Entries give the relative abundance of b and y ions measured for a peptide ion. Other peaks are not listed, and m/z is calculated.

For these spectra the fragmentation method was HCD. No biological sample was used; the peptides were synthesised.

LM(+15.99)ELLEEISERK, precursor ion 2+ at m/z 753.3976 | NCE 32
[147.113, 359] <y1>
[261.127, 581] <b2>
[303.214, 136] <y2>
[390.169, 775] <b3>
[503.253, 398] <b4>
[519.289, 243] <y4>
[623.338, 112] <y10^2>
[632.373, 277] <y5>
[696.856, 112] <y11^2>
[761.415, 430] <y6>
[890.458, 999] <y7>
[1003.542, 970] <y8>
[1116.626, 408] <y9>
[1245.668, 831] <y10>

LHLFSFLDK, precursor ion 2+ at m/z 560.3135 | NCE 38
[147.113, 580] <y1>
[251.150, 999] <b2>
[262.140, 235] <y2>
[364.234, 193] <b3>
[375.224, 245] <y3>
[503.771, 132] <y8^2>
[756.393, 296] <y6>
[869.477, 277] <y7>

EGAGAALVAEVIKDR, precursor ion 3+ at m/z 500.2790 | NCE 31
[175.119, 169] <y1>
[187.071, 109] <b2>
[258.108, 34] <b3>
[290.146, 70] <y2>
[315.700, 52] <y5^2>
[380.222, 74] <y6^2>
[415.740, 527] <y7^2>
[418.241, 177] <y3>
[457.204, 12] <b6>
[465.274, 807] <y8^2>
[521.816, 687] <y9^2>
[531.325, 314] <y4>
[557.335, 972] <y10^2>
[570.288, 15] <b7>
[592.854, 293] <y11^2>
[621.364, 438] <y12^2>
[630.393, 299] <y5>
[656.883, 94] <y13^2>
[685.394, 76] <y14^2>
[759.436, 382] <y6>
[830.473, 999] <y7>
[929.541, 361] <y8>
[1042.625, 62] <y9>
[1113.663, 22] <y10>